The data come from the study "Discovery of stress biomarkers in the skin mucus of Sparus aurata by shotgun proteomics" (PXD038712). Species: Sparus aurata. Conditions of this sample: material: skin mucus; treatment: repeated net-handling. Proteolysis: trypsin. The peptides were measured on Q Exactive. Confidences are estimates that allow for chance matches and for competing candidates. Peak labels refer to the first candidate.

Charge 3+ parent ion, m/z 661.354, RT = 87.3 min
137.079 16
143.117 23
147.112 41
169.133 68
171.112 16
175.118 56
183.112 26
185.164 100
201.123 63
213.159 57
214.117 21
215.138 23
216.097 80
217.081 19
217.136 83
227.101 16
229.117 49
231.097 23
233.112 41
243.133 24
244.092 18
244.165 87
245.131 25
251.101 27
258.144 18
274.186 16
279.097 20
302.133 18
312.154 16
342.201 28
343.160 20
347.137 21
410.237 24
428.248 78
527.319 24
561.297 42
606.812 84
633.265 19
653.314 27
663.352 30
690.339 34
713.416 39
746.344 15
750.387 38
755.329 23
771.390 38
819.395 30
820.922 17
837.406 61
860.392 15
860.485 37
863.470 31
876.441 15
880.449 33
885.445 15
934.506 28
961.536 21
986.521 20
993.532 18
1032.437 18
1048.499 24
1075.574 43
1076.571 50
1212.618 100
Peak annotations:
147.112 y(1) +K
986.521 y(9)
1212.618 y(11) +PE
606.812 y(11)++
663.352 y(12)++ +L
771.390 y(14)++ +TD
820.922 y(15)++ +V
885.445 y(16)++ +E
213.159 b(2) +VL
342.201 b(3) +E
258.144 y(2)-H2O
876.441 y(16)-H2O++
185.164 a(2)
Suggested sequence: VLEVTDLPEGISRPEAEK
ID confidence: 90%
Mods: none
Calculated monoisotopic mass: 1981.0368 Da
Backbone bonds with an ion: 7 of 17
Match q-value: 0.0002
Protein match: R3H domain containing 2 (R3HDM2, A0A671Y1B7)
Taxon: Sparus aurata
Stretches of unproven order: V1-L2, T5-D6, P8-E9, G10-E17
Probable co-eluting peptide: IMNTFSVVPSPK/2 at m/z 660.35, with y(2) 244.165, b(2) 245.131, y(4) 428.248, y(5) 527.319, y(7) 713.416, y(8) 860.485, y(9) 961.536, y(10) 1075.574